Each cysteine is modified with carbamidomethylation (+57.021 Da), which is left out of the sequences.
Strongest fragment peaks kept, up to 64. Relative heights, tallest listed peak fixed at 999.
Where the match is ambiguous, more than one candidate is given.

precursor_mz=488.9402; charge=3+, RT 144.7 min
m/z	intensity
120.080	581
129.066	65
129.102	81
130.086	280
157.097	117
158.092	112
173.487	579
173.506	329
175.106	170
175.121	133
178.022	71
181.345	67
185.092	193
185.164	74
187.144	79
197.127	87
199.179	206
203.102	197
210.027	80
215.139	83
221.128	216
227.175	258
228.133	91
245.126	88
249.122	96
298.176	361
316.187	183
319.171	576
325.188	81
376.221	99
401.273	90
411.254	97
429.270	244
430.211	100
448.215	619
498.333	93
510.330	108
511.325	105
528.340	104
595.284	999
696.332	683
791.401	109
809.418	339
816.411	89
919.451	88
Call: TTLLVQLTFEGSR, 99%
Elemental formula: C65H109N17O21 | Share of listed intensity explained: 75% | From protein: Nitric oxide synthase, inducible (Nos2, P29477) | Precursor neutral mass: 1463.799 Da | Order not shown by the fragments: G11-S12
Marked peaks:
120.08	imm. F
158.09	y1-NH3
175.11	a2
175.12	y1
185.09	b2-H2O
187.14	internal-TL-CO
197.13	internal-TL-H2O
199.18	internal-LL-CO
203.10	b2
215.14	internal-TL
221.13	internal-TF-CO
227.18	internal-LL
228.13	internal-VQ
245.13	y2-NH3
249.12	internal-TF
298.18	b3-H2O
316.19	b3
319.17	y3
401.27	a4
429.27	b4
430.21	y4-H2O
448.22	y4
510.33	b5-H2O
528.34	b5
595.28	y5
696.33	y6
791.40	y7-H2O
809.42	y7

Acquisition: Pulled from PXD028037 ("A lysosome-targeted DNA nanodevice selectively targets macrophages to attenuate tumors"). The biological source of the sample is Mus musculus. Digestion of the proteins employed trypsin. The mass spectrometer used was Orbitrap Fusion Lumos, with HCD as the fragmentation method.